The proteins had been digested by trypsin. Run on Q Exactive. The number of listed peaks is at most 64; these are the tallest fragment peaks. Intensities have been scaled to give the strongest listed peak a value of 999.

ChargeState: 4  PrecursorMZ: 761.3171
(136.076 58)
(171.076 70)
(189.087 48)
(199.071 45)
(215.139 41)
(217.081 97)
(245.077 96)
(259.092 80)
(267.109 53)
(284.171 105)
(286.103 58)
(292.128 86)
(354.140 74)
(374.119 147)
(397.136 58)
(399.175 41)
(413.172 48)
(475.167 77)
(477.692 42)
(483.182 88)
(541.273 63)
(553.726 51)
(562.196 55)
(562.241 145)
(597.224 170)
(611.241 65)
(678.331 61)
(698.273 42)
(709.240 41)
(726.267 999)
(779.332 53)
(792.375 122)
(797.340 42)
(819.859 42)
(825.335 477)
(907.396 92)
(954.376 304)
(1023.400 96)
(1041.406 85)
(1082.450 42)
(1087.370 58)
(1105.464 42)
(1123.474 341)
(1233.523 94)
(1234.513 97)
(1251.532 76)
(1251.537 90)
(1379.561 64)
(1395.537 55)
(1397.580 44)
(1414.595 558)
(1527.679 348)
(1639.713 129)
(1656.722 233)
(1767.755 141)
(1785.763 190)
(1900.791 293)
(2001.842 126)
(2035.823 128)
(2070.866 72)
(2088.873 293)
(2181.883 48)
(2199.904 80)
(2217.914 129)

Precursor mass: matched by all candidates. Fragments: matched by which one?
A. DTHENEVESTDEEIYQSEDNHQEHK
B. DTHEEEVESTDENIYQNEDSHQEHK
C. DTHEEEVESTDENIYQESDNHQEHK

Candidate A: DTHENEVESTDEEIYQSEDNHQEHK.

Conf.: near certain, 99%
Identified fragments:
| m/z | ion |
|---|---|
| 136.08 | immonium Y |
| 189.09 | a2 |
| 199.07 | b2-H2O |
| 217.08 | b2 |
| 245.08 | int(DE) |
| 259.09 | int(EE) |
| 267.11 | int(HE) |
| 284.17 | y2 |
| 292.13 | int(YQ) |
| 354.14 | b3 |
| 374.12 | int(DEE) |
| 413.17 | b7(2+) |
| 475.17 | int(TDEE) |
| 477.69 | b8(2+) |
| 483.18 | b4 |
| 541.27 | y4 |
| 553.73 | y9-NH3(2+) |
| 562.24 | y9(2+) |
| 597.22 | b5 |
| 678.33 | y5 |
| 698.27 | a6 |
| 709.24 | b6-NH3 |
| 726.27 | b6 |
| 792.38 | y6 |
| 797.34 | a7 |
| 819.86 | y13-H2O(2+) |
| 825.34 | b7 |
| 907.40 | y7 |
| 954.38 | b8 |
| 1023.40 | b9-H2O |
| 1041.41 | b9 |
| 1105.46 | y9-H2O |
| 1123.47 | y9 |
| 1233.52 | y10-H2O |
| 1234.51 | y10-NH3 |
| 1251.54 | y10 |
| 1397.58 | y11-NH3 |
| 1414.60 | y11 |
| 1527.68 | y12 |
| 1656.72 | y13 |
| 1767.76 | y14-H2O |
| 1785.76 | y14 |
| 1900.79 | y15 |
| 2001.84 | y16 |
| 2070.87 | y17-H2O |
| 2088.87 | y17 |
| 2199.90 | y18-H2O |
| 2217.91 | y18 |